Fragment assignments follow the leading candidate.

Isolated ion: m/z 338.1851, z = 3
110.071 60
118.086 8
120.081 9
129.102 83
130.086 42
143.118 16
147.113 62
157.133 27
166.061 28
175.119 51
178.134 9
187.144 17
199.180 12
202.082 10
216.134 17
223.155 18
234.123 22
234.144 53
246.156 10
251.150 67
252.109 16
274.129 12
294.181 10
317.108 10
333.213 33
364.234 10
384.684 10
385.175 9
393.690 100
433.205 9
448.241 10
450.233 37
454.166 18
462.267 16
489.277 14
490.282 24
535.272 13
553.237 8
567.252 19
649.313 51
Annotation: 147.11 [y1 +K], 234.14 [y2 +S], 333.21 [y3 +V], 448.24 [y4 +D], 535.27 [y5 +S], 649.31 [y6 +N], 393.69 [y7^2 +H], 450.23 [y8^2 +L], 364.23 [b3 +ILH], 129.10 [y1-H2O], 130.09 [y1-NH3], 216.13 [y2-H2O], 384.68 [y7-H2O^2], 385.18 [y7-NH3^2], 199.18 [a2], 202.08 [int NS], 223.16 [int LH-CO], 251.15 [int LH], 252.11 [int HN], 317.11 [int NSD], 454.17 [int HNSD], 110.07 [imm. H]
Candidates, best first:
- ILHNSDVSK	0.99
Elemental formula: C43H73N13O15
Calculated mass: 1011.5349 Da
Bonds covered: 8 of 8
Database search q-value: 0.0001

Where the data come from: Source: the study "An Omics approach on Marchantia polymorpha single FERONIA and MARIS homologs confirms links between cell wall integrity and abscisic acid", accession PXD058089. The sample originates from Marchantia polymorpha. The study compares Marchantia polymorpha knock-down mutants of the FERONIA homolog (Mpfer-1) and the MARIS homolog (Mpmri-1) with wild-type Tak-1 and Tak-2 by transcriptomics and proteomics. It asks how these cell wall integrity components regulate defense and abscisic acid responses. Experimental condition: run type: fraction series; material: thallus with rhizoids; pooled conditions: Tak-1, Tak-2, Mpfer-1, Mpmri-1; extract: strong cation exchange fractionation; fraction: SCX fraction 7. Proteolytic enzyme: trypsin. Fragmentation: HCD; instrument: Q Exactive Plus.